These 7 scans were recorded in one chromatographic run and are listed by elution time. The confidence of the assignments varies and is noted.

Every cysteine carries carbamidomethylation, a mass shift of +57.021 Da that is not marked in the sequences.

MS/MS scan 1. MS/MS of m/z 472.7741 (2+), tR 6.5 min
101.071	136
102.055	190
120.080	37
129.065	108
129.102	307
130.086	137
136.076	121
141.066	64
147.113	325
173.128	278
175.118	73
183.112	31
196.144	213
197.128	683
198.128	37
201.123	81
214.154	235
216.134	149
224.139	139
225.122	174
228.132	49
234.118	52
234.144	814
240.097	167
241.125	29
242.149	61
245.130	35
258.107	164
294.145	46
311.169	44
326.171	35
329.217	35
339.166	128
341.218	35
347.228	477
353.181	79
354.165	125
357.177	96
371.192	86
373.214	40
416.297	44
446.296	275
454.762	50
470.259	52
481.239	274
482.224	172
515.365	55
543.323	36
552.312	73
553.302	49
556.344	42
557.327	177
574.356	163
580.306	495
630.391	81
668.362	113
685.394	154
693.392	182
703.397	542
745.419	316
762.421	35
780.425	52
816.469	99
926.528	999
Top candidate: QLEQVLSK (prob. 0.99)
Chemical formula: C41H73N11O14 | Precursor mass error: -0.2 ppm | Intensity explained: 65%
Marked peaks: 101.07 a1, 102.06 immonium E, 129.10 y1-H2O, 130.09 y1-NH3, 147.11 y1, 173.13 internal LS-CO, 183.11 internal LS-H2O, 201.12 internal LS, 214.15 a2, 216.13 y2-H2O, 224.14 b2-H2O, 225.12 b2-NH3, 228.13 internal QV, 234.14 y2, 240.10 internal EQ-H2O, 242.15 b2, 258.11 internal EQ, 329.22 y3-H2O, 339.17 internal EQV-H2O, 341.22 internal QVL, 347.23 y3, 353.18 b3-H2O, 354.17 b3-NH3, 357.18 internal EQV, 371.19 b3, 446.30 y4, 470.26 internal LEQV, 481.24 b4-H2O, 482.22 b4-NH3, 556.34 y5-H2O, 557.33 y5-NH3, 574.36 y5, 580.31 b5-H2O, 693.39 b6-H2O, 703.40 y6, 780.43 b7-H2O

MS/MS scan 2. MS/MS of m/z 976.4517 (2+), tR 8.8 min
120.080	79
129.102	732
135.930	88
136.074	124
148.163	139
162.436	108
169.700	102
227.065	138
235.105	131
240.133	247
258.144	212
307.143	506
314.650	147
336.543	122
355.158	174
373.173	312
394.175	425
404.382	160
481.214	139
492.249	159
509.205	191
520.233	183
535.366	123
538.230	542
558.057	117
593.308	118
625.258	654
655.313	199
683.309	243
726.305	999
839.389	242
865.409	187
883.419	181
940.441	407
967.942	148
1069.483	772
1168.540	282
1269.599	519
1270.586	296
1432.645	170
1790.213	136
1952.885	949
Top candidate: KEDFYTVETITSGSSCK (prob. 0.99)
Chemical formula: C83H130N20O32S | Precursor mass error: +0.4 ppm | Intensity explained: 73%
Marked peaks: 120.08 immonium F, 129.10 y1-H2O, 136.07 immonium Y, 240.13 b2-H2O, 258.14 b2, 307.14 y2, 355.16 b3-H2O, 373.17 b3, 394.18 y3, 481.21 y4, 520.23 b4, 538.23 y5, 625.26 y6, 655.31 b11-H2O^2, 683.31 b5, 726.31 y7, 839.39 y8, 865.41 b7-H2O, 883.42 b7, 940.44 y9, 967.94 parent-NH3^2, 1069.48 y10, 1168.54 y11, 1269.60 y12, 1432.65 y13

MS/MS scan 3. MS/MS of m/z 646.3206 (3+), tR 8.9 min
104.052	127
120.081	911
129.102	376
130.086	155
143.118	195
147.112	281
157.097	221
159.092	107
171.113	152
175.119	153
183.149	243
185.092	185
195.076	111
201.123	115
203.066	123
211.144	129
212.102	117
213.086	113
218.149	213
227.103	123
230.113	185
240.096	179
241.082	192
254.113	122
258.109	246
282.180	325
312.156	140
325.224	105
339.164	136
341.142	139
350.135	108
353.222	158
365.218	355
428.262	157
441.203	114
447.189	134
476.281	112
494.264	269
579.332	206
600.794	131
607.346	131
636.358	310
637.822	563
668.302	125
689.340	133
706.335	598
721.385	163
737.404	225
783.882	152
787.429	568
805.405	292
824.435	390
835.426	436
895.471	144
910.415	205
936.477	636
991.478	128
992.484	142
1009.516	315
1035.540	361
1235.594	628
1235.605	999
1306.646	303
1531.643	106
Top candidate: SDFPLAAPENASTGPAHVR (prob. 0.99)
Chemical formula: C84H129N25O28 | Precursor mass error: -2.0 ppm | Intensity explained: 33%
Marked peaks: 120.08 immonium F, 175.12 y1, 203.07 b2, 282.18 internal PLA, 341.14 internal PEN, 350.14 b3, 447.19 b4, 579.33 y5, 636.36 y6, 689.34 y14^2, 737.40 y7, 824.44 y8, 895.47 y9, 910.42 b9-H2O, 992.48 y10-NH3, 1009.52 y10, 1235.61 y12, 1306.65 y13

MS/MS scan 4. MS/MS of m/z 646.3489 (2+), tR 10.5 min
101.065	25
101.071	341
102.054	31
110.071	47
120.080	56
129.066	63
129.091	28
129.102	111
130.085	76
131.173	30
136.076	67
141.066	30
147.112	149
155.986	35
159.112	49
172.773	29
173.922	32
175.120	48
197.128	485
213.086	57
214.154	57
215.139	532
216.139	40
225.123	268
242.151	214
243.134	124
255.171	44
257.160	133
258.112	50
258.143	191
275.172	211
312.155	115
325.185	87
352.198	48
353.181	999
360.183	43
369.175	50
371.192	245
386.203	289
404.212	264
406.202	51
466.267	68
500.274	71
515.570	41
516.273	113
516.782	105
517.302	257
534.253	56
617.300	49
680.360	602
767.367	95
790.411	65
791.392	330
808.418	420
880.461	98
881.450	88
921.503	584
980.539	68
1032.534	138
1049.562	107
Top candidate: ELQLQYLEQK (prob. 0.99)
Chemical formula: C58H94N14O19 | Precursor mass error: +1.0 ppm | Intensity explained: 76%
Marked peaks: 101.07 immonium Q, 102.05 a1, 129.10 y1-H2O, 130.09 y1-NH3, 136.08 immonium Y, 147.11 y1, 214.15 internal LQ-CO, 215.14 a2, 225.12 b2-H2O, 242.15 internal LQ, 243.13 b2, 257.16 y2-H2O, 258.14 y2-NH3, 275.17 y2, 353.18 b3-H2O, 371.19 b3, 386.20 y3-H2O, 404.21 y3, 466.27 b4-H2O, 500.27 y4-NH3, 517.30 y4, 534.25 internal QYLE, 680.36 y5, 790.41 y6-H2O, 791.39 y6-NH3, 808.42 y6, 921.50 y7, 1032.53 y8-NH3, 1049.56 y8

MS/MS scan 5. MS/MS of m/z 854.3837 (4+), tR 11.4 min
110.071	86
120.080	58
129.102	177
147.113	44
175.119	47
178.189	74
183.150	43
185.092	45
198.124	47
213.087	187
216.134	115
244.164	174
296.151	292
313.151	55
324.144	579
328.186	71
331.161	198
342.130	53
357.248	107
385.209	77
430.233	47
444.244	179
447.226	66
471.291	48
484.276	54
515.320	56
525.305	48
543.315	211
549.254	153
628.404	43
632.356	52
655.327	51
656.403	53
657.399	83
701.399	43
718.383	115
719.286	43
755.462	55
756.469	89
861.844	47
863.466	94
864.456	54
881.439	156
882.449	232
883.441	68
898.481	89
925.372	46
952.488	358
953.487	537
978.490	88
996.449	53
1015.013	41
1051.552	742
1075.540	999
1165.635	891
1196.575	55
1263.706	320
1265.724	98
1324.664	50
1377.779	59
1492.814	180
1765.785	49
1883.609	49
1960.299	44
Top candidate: HWPGAPEDQDDKDGGDFSGTGGLPDYSAANPIK (prob. 0.90)
Chemical formula: C148H212N40O54 | Precursor mass error: -0.5 ppm | Intensity explained: 30%
Marked peaks: 110.07 immonium H, 120.08 immonium F, 129.10 y1-H2O, 147.11 y1, 296.15 a2, 324.14 b2, 342.13 internal PED, 357.25 y3, 471.29 y4, 525.31 y5-NH3, 549.25 b5, 863.47 y8, 925.37 b17-H2O^2, 978.49 y9, 1075.54 y10

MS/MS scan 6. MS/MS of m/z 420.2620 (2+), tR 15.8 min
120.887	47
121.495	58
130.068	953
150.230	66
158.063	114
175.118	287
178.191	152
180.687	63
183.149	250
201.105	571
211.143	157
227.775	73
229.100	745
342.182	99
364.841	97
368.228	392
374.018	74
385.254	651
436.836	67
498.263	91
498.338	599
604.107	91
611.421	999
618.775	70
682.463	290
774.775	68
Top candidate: MPLLPLR (prob. 0.45); MPLLPIR (prob. 0.45)
These differ only by I and L, which have the same mass.
Marked peaks for the first candidate: 175.12 y1, 183.15 internal PL-CO, 201.11 a2, 211.14 internal PL, 229.10 b2, 342.18 b3, 368.23 y3-NH3, 385.25 y3, 498.34 y4, 611.42 y5

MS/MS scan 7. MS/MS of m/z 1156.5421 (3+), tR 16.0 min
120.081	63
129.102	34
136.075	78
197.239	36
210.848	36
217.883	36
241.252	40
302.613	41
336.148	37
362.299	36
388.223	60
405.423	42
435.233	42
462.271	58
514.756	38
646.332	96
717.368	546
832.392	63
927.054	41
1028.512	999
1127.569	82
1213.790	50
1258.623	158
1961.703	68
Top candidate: GVYGLLYYAGHGYENFGNSFMVPVDAPNPYR (prob. 0.60)
Marked peaks: 120.08 immonium F, 129.10 a2, 136.08 immonium Y, 435.23 y3, 514.76 y9^2, 646.33 y5, 717.37 y6, 832.39 y7, 1028.51 y9, 1127.57 y10, 1258.62 y11

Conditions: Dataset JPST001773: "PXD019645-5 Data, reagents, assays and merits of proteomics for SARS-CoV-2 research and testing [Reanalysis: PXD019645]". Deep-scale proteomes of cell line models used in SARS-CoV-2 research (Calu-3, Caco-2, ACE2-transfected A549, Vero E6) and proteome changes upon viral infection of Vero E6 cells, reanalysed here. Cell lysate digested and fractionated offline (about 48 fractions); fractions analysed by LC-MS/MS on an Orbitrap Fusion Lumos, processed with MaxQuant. The proteins had been digested by trypsin. Instrument = Orbitrap Fusion Lumos.